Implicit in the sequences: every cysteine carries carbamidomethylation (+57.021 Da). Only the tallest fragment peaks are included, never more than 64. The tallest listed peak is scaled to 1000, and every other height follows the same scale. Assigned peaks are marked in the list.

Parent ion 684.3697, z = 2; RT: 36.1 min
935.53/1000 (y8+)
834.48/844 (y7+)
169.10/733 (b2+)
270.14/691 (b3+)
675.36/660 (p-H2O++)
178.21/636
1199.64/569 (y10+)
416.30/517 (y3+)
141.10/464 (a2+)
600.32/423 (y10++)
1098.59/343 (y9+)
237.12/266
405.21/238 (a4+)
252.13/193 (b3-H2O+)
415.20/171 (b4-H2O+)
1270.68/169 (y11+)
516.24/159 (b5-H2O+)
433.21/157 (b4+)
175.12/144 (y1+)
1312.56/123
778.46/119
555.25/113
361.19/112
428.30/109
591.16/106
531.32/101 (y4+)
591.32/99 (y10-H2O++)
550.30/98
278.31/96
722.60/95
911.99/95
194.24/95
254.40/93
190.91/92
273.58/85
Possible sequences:
* PATYTGVFDKIR (secure, 99%)
Mods: none | Error: +0.3 ppm | Share of listed intensity explained: 77% | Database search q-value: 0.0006 | From protein: UvrABC system protein A (uvrA, A0QYW4) | Location: 711-722 | Precursor neutral mass: 1366.725 Da | Cleavage: one end was not made by the enzyme

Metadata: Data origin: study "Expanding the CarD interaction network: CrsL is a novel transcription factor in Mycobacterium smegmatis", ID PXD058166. This one is from Mycolicibacterium smegmatis. Conditions of this sample: material: cells; genotype: ApeB-FLAG; treatment: anhydrotetracycline induction; dose: 10 ng/mL anhydrotetracycline; time: exponential phase (6 h); medium: Middlebrook 7H9 with 0.2% glycerol and 0.05% Tween 80; extract: anti-FLAG immunoprecipitation eluate. The protease used was trypsin. Instrument: Orbitrap Fusion Lumos (fragmentation by HCD).